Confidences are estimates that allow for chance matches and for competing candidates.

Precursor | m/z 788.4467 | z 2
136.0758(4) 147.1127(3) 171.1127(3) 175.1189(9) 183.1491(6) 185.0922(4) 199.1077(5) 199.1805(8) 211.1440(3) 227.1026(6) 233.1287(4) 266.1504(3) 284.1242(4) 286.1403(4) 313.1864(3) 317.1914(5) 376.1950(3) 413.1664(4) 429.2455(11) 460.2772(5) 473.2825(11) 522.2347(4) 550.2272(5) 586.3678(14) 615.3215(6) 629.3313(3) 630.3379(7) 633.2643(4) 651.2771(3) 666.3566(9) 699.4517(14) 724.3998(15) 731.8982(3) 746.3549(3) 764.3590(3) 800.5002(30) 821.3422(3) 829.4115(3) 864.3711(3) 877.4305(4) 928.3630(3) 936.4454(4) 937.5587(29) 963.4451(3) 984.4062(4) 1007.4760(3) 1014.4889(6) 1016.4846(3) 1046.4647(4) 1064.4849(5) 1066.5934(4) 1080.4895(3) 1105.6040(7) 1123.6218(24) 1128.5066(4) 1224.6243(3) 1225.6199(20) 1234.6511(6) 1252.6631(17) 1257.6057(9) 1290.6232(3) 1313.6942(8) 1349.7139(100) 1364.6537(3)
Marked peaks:
171.1127: internal-LG
175.1189: y1+
183.1491: internal-LP-CO
199.1077: internal-PE-CO
199.1805: a2+
211.1440: internal-LP
227.1026: internal-PE
284.1242: internal-PEG
317.1914: y3+
413.1664: internal-PEGE
460.2772: y9-H2O++
473.2825: y5+
550.2272: internal-PEGEH
586.3678: y6+
651.2771: internal-PEGEHT
666.3566: y13-H2O++
699.4517: y7+
731.8982: y14++
800.5002: y8+
877.4305: b8+
937.5587: y9+
1066.5934: y10+
1105.6040: y11-H2O+
1123.6218: y11+
1234.6511: y12-H2O+
1252.6631: y12+
1349.7139: y13+
Possible identities:
1. LLPEGEHTILGVAAR	almost certain, 99%
Precursor mass error: +0.5 ppm
Explained intensity: 66%
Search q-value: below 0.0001
Measured neutral mass: 1574.879 Da

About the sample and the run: Sample conditions: organism: Cuerna striata; material: spermatostyles (pooled from several males); extract: SDS-PAGE gel slice, in-gel tryptic digest; fraction: gel slice 3. The peptides result from digestion with trypsin. The instrument was Orbitrap Fusion Lumos.